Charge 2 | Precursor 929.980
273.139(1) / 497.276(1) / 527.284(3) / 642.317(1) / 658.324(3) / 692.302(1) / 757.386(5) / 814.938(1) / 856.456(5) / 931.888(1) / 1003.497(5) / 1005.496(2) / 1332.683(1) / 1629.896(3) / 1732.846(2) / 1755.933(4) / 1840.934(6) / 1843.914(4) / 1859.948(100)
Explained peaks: no assignments
Sequence: no reliable match

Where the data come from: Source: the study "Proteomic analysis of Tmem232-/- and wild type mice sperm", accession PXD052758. Sample species: Mus musculus. The sample: material: sperm from caudal epididymis; time: 8 weeks old; multiplexed genotypes: Tmem232 knockout and wild type. The digest was prepared with trypsin. Spectra from timsTOF Pro. Charge deconvolution was applied to those fragments whose charge was readable.